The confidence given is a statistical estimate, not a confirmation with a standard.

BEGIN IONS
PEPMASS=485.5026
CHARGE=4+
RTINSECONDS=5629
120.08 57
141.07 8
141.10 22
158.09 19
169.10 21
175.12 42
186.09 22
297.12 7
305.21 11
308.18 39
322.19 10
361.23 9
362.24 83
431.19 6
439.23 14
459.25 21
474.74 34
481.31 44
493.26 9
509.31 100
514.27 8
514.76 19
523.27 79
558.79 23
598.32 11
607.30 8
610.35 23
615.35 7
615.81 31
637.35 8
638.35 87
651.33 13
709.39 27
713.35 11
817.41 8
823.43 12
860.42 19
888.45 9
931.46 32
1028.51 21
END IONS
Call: [TMTpro]-GFEANAPAFDRHFR
Assignment confidence: very strong
Molecular formula: C82[13C]7H128N24[15N]2O23 | Calculated mass: 1937.9821 Da | Intensity explained: 94% | Bonds covered: 12 of 13 | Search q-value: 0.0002 | From protein: Synaptojanin-1 (Synj1, Q8CHC4) | Protein positions: 274-287 | Protein's organism: Mus musculus
Labelled peaks: y1 at 175.12, y2 at 322.19, y3 at 459.25, y4 at 615.35, y4²⁺ at 308.18, y6²⁺ at 439.23, y7²⁺ at 474.74, y8²⁺ at 523.27, y9²⁺ at 558.79, y10²⁺ at 615.81, y11²⁺ at 651.33, b1 at 362.24, b2 at 509.31, b3 at 638.35, b4 at 709.39, b5 at 823.43, y1-NH3 at 158.09, y4-NH3 at 598.32, y5-NH3 at 713.35, y6-NH3 at 860.42, y7-NH3 at 931.46, y8-NH3 at 1028.51, y8-H2O²⁺ at 514.27, y8-NH3²⁺ at 514.76, y10-NH3²⁺ at 607.30, a2 at 481.31, a3 at 610.35, int(AP-CO) at 141.10, int(AP) at 169.10, int(AN) at 186.09, int(PAFD) at 431.19, Imm-F at 120.08, whole tag at 305.21

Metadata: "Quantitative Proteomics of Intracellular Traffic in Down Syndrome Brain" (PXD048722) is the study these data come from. The material is from Mus musculus. Recorded for this sample: strain: Ts65Dn x B6C3F1 offspring; material: cerebral cortex synaptic fraction; extract: Triton-insoluble synaptic fraction. Proteins were proteolysed with trypsin. The instrument used was Orbitrap Fusion.